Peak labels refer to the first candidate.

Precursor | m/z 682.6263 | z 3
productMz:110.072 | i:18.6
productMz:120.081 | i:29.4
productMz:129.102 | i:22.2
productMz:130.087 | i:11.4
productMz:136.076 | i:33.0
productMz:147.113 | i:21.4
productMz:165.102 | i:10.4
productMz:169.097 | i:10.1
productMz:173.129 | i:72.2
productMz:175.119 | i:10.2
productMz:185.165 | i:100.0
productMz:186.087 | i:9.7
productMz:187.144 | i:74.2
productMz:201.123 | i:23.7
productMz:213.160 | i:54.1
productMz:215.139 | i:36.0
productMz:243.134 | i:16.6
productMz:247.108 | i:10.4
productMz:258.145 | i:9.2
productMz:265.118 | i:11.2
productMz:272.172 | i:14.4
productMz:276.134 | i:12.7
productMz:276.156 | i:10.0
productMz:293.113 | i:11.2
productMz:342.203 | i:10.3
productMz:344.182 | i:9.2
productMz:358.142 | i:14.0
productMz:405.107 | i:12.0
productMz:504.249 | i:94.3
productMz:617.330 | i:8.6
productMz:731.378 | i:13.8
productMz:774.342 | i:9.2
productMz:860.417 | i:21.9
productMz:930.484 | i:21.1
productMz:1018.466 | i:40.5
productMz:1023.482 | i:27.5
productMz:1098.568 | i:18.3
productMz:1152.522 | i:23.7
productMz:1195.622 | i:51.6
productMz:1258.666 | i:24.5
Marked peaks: {"y1 +K": 147.113, "y6": 774.342, "y8 +PF": 1018.466, "b2 +TV": 201.123, "y1-H2O": 129.102, "y1-NH3": 130.087, "a2": 173.129, "int. C[Carbamidomethyl]DE": 405.107, "imm. H": 110.072, "imm. F": 120.081, "imm. Y": 136.076}
Matches:
- TVM[Oxidation]C[Carbamidomethyl]DEYIPFHEEMTK	highly likely
Mods: oxidation on M3 and carbamidomethylation on C4
Chemical formula: C88H132N20O30S3
Monoisotopic mass: 2044.8580 Da
Backbone bonds with an ion: 4 of 15
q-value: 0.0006
From protein: SFRICE_001989 (SFRICE_001989, A0A2H1V1X4)

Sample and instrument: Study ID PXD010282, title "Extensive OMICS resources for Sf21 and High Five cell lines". The study's record names Spodoptera frugiperda and Trichoplusia ni. Sample details: strain: Sf21; material: cells; extract: tryptic peptides, high pH reversed-phase prefractionated; method: MaxQuant Andromeda peak list, HCD FTMS. Proteolysis was carried out with trypsin. Fragments with a clear isotope pattern were recalculated as singly charged ions.